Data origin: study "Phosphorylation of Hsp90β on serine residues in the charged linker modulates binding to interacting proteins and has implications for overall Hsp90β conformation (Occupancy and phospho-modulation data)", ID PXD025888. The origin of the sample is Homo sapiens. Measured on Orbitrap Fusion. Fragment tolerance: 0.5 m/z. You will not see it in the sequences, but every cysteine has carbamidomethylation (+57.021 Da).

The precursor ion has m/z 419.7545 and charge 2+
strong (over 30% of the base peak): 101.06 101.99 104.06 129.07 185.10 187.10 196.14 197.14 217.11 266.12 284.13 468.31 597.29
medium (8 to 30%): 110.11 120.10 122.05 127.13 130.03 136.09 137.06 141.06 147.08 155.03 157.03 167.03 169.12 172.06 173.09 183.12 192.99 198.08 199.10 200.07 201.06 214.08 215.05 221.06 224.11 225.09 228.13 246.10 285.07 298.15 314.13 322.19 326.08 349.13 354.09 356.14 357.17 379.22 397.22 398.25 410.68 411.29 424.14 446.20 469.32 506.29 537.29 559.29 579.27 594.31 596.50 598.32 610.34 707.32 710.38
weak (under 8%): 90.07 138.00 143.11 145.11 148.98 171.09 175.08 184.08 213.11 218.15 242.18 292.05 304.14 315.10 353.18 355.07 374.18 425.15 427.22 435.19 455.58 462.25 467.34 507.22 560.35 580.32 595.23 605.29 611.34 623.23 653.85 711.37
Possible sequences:
* QLEGILR(+10) (0.99)
Modifications: a heavy SILAC label on R7; Calculated mass: 837.4948 Da; Precursor error: -0.4 ppm; Bonds covered: 6 of 6; Observed mass: 837.494 Da
Assignments: a1 101.06, y1 185.10, a2 214.08, b2-H2O 224.11, b2 242.18, y2 298.15, b3-H2O 353.18, b3-NH3 354.09, p-H2O(2+) 410.68, y3 411.29, y4 468.31, y4 isotope 469.32, y5 597.29, y5 isotope 598.32, y6 710.38, y6 isotope 711.37